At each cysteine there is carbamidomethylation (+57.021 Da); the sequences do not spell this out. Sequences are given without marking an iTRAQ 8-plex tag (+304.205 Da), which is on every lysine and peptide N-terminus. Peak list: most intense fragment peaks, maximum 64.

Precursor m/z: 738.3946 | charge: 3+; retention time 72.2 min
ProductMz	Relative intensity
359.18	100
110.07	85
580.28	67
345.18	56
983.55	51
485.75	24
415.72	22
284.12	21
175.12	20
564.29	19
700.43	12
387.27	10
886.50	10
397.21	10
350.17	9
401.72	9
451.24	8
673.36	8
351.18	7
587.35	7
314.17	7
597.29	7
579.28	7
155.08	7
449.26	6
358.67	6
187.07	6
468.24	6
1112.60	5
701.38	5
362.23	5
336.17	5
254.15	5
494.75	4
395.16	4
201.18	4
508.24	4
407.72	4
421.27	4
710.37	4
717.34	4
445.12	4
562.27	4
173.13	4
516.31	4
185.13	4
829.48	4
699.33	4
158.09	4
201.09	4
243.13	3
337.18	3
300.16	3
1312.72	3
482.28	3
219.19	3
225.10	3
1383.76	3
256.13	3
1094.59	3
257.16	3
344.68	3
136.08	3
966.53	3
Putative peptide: GSDH(+15.99)LASLEPGELAELVR
Confidence: likely
Next best: none
Observed mass: 2212.162 Da
Assigned peaks: 359.18 is b4++ | 110.07 is Imm-H | 983.55 is y9 | 485.75 is b7-H2O++ | 415.72 is b5++ | 284.12 is int. EPG | 175.12 is y1 | 564.29 is b3 | 700.43 is y6 | 387.27 is y3 | 886.50 is y8 | 397.21 is int. LEPG | 350.17 is b4-H2O++ | 451.24 is b6++ | 587.35 is y5 | 314.17 is int. ELA | 597.29 is int. PGELAE | 155.08 is int. PG | 449.26 is b2 | 187.07 is int. GE | 468.24 is int. PGELA | 1112.60 is y10 | 362.23 is b1 | 494.75 is b7++ | 421.27 is a2 | 717.34 is b4 | 516.31 is y4 | 185.13 is int. LA | 829.48 is y7 | 699.33 is b4-H2O | 158.09 is y1-NH3 | 201.09 is int. AE | 243.13 is int. LE | 300.16 is int. GEL | 1312.72 is y12 | 1383.76 is y13 | 1094.59 is y10-H2O | 257.16 is y2-NH3 | 966.53 is y9-NH3

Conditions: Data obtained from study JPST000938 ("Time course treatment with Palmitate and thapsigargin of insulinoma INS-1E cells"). The origin of the sample is Rattus rattus. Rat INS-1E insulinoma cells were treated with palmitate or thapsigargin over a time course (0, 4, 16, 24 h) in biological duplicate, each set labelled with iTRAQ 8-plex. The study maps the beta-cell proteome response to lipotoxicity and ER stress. Sample conditions: material: INS-1E insulinoma cells; strain: INS-1E. Proteins were digested with trypsin. The measurements used LTQ Orbitrap Velos as the mass spectrometer and HCD for fragmentation.